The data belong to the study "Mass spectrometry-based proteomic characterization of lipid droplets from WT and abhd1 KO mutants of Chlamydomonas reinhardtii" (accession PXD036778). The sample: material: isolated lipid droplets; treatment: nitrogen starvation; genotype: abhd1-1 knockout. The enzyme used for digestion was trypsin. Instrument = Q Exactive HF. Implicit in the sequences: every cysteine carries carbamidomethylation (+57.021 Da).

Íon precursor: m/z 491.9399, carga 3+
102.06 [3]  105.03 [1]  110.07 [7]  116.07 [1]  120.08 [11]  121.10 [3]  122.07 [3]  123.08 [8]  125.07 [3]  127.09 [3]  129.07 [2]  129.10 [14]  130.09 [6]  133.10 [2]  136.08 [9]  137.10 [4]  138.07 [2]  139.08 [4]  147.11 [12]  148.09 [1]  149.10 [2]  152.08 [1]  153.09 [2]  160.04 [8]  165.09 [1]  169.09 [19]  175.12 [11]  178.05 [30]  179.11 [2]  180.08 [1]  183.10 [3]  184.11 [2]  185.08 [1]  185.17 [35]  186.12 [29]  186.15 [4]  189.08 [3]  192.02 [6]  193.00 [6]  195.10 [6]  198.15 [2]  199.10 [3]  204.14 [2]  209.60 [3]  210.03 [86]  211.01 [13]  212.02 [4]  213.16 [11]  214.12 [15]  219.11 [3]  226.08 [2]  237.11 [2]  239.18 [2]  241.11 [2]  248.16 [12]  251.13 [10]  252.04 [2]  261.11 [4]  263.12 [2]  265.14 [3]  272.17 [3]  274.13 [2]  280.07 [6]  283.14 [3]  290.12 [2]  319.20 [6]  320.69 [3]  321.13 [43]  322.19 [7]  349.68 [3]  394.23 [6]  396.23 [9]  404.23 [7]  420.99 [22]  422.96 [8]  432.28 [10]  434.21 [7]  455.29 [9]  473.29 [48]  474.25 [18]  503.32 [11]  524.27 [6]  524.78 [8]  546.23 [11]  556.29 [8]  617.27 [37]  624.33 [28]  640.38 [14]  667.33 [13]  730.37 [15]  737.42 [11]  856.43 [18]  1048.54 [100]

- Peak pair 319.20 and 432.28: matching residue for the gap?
  That is a gap of 113.08, so it matches leucine or isoleucine (L/I) (residue mass 113.08).

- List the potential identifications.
  IVNVSSSFHALATK (secure, 99%)

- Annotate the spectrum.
  110.07	imm(H)
116.07	y2-NH3++
120.08	imm(F)
129.10	y1-H2O+
130.09	y1-NH3+
147.11	y1+
185.17	a2+
213.16	b2+
248.16	y2+
319.20	y3+
320.69	y6++
322.19	int. HAL
394.23	y7++
432.28	y4+
503.32	y5+
524.78	y10++
640.38	y6+
1048.54	y10+

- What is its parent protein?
  Uncharacterized protein (CHLRE_11g480650v5, A0A2K3D8N5), residues 211 to 224.